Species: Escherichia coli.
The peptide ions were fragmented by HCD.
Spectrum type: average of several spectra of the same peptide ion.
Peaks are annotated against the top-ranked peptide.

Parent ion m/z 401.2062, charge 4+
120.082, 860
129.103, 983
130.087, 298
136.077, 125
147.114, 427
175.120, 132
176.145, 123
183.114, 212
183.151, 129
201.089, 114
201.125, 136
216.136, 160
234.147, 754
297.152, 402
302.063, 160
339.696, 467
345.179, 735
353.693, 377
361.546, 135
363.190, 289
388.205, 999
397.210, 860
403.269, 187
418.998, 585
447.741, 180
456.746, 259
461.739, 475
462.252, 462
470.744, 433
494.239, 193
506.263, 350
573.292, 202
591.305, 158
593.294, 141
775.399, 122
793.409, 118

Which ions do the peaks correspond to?
147.114 [y1 +K]; 234.147 [y2 +S]; 363.190 [y3 +E]; 591.305 [y5 +EV]; 593.294 [b5]; 297.152 [b5^2]; 353.693 [b6^2 +I]; 793.409 [b7 +S]; 397.210 [b7^2]; 470.744 [b8^2 +F]; 506.263 [b9^2 +A]; 129.103 [y1-H2O]; 130.087 [y1-NH3]; 216.136 [y2-H2O]; 345.179 [y3-H2O]; 573.292 [y5-H2O]; 775.399 [b7-H2O]; 388.205 [b7-H2O^2]; 461.739 [b8-H2O^2]; 183.114 [IS-H2O internal]; 201.089 [AE internal]; 201.125 [IS internal]; 120.082 [imm F]

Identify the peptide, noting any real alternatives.
ANRHNISFAEVESK, 0.99

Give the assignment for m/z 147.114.
m/z 147.114 corresponds to y1, i.e. the last residue (K), charge 1+.

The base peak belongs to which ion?
The peak at m/z 388.205 belongs to b7-H2O^2, i.e. the first 7 residues (ANRHNIS), charge 2+ after loss of water.

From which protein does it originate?
D-alanine--D-alanine ligase A (ddlA, P0A6J8), residues 164 to 177.

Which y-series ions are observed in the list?
y1, y2, y3 and y5.